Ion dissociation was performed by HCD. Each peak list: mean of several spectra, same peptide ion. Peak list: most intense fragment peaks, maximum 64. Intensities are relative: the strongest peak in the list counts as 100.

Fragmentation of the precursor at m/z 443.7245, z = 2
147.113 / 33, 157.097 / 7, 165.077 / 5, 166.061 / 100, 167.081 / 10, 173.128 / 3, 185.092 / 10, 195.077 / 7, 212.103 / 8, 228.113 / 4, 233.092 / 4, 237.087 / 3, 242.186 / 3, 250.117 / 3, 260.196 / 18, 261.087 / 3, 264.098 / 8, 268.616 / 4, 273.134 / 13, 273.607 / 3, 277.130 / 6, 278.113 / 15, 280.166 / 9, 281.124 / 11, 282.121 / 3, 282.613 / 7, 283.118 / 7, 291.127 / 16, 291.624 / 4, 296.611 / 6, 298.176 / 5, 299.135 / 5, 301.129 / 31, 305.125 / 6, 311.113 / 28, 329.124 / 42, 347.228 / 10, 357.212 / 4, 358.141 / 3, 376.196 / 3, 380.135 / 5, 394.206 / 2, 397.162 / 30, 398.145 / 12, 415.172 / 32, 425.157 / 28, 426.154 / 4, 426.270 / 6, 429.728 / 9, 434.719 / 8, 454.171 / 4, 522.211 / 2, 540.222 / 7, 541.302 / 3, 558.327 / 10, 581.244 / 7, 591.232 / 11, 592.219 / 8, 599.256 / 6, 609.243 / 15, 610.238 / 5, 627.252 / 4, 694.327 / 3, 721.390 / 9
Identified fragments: {"y1 +K": 147.113, "y2 +L": 260.196, "y3 +S": 347.228, "y5 +NP": 558.327, "y6 +Y": 721.390, "b2 +H[Formyl]Y": 329.124, "b4 +NP": 540.222, "b5 +S": 627.252, "y2-H2O": 242.186, "y4-H2O": 426.270, "y5-NH3": 541.302, "b2-H2O": 311.113, "b3-H2O": 425.157, "b4-H2O": 522.211, "b5-H2O": 609.243, "b5-H2O++": 305.125, "a2": 301.129, "a3": 415.172, "a5": 599.256, "prec-H2O++": 434.719, "int. PS-CO": 157.097, "int. PS-H2O": 167.081, "int. PS": 185.092, "int. NP": 212.103, "int. YN-CO": 250.117, "int. YN": 278.113, "int. PSL-H2O": 280.166, "int. NPS-H2O": 281.124, "int. PSL": 298.176, "int. NPS": 299.135, "b3-H2O 13C": 426.154, "b5-H2O 13C": 610.238}
Top candidate: H[Formyl]YNPSLK
Confidence in the match: 0.99
Other contenders: nothing close
Elemental formula: C40H59N11O12
Calculated mass: 885.4345 Da
Matched intensity: 56%
Cleavages seen: 5 of 6